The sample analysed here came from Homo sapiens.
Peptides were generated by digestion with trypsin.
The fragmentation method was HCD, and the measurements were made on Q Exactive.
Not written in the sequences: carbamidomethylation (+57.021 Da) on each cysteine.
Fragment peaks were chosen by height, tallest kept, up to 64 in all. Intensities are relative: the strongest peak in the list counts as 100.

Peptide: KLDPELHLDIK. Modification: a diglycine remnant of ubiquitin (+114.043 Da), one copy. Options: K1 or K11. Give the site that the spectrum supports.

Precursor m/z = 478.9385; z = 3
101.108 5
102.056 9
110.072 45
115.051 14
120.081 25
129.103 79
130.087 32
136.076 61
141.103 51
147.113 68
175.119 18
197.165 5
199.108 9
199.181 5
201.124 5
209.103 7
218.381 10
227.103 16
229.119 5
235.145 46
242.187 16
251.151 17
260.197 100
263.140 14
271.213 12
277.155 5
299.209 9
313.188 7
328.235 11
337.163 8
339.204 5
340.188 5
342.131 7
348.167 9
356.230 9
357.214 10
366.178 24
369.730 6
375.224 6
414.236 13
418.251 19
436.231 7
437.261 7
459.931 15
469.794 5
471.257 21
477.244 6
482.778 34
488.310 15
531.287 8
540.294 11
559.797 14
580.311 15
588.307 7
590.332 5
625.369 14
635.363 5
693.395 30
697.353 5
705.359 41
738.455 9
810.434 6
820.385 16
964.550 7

Supporting ion data: y1 at 147.113, y2 at 260.197 and y8²⁺ at 482.778. Fit: K1, not K11. The modification is assigned to K1: K[+114.0429]LDPELHLDIK.

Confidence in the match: confident
Identified fragments: 101.108 imm(K), 102.056 imm(E), 110.072 imm(H), 129.103 y1-H2O, 130.087 y1-NH3, 147.113 y1, 242.187 y2-H2O, 260.197 y2, 313.188 y5²⁺, 328.235 a2, 339.204 b2-NH3, 340.188 internal PEL, 342.131 internal DPE, 356.230 b2, 357.214 y3-H2O, 366.178 internal HLD, 369.730 y6²⁺, 375.224 y3, 471.257 b3, 477.244 internal PELH, 482.778 y8²⁺, 488.310 y4, 531.287 y9-H2O²⁺, 540.294 y9²⁺, 588.307 b9²⁺, 590.332 internal PELHL, 625.369 y5, 697.353 b5, 705.359 internal PELHLD, 738.455 y6, 810.434 b6, 964.550 y8